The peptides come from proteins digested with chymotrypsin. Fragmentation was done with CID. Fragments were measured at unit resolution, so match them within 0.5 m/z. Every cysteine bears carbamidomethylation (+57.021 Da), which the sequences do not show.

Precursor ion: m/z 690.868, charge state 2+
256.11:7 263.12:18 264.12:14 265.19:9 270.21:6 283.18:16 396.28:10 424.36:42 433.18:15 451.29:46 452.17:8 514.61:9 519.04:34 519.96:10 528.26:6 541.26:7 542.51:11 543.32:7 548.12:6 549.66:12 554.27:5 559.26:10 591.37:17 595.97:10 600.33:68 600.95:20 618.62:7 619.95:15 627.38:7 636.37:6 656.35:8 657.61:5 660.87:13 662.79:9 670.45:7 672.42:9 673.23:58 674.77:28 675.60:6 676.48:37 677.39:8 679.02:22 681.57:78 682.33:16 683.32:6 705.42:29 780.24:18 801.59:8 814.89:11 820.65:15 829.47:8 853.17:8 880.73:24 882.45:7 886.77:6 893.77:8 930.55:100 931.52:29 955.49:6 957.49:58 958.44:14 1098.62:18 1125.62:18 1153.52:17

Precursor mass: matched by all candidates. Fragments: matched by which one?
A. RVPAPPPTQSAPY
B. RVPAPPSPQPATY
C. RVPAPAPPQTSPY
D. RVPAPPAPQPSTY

Answer: B
Compare the matched b and y ions: 6 for A, 14 for B, 5 for C and 9 for D.

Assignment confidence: near certain, 99%
Fragment matches: y2 at 283.18, y4 at 451.29, y6 at 676.48, y9 at 957.49, y11 at 1125.62, b2 at 256.11, b4 at 424.36, b7 at 705.42, b9 at 930.55, b11 at 1098.62, y4-H2O at 433.18, a4 at 396.28, b12++ or b6-H2O at 600.33, parent-H2O++ at 681.57, y4 isotope at 452.17, y6 isotope at 677.39, b9 isotope at 931.52, y9 isotope at 958.44